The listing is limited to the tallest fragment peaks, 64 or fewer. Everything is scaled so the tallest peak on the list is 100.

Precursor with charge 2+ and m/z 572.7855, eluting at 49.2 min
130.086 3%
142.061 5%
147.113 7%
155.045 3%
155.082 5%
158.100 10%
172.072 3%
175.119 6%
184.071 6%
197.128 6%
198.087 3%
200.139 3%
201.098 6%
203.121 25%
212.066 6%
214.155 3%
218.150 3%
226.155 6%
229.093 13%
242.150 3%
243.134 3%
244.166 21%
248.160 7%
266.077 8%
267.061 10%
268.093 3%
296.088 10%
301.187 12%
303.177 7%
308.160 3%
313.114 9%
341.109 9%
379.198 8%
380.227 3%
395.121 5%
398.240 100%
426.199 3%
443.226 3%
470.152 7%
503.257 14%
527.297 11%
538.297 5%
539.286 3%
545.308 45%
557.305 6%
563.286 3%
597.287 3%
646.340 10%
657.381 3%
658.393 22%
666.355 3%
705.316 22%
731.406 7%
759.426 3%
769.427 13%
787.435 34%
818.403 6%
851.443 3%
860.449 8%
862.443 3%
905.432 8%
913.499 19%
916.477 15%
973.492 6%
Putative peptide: (+57.02)-NGEEIFPGPK
Certainty: likely, 70%
Competing matches: other, long shot, 30%
Neutral mass: 1143.556 Da
Annotation:
mz,ion
130.086,y1-NH3+
147.113,y1+
155.082,PG internal
172.072,b1+
201.098,a2+
212.066,b2-NH3+
226.155,y2-H2O+
229.093,b2+
243.134,EI internal
244.166,y2+
301.187,y3+
341.109,b3-NH3+
380.227,y4-H2O+
398.240,y4+
470.152,b4-NH3+
545.308,y5+
658.393,y6+
769.427,y7-H2O+
787.435,y7+
916.477,y8+
973.492,y9+

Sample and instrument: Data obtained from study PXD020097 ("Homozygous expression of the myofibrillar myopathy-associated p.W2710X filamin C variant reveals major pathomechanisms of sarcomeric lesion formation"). The sample under study is from Mus musculus. The protease here was trypsin. Acquired on Q Exactive.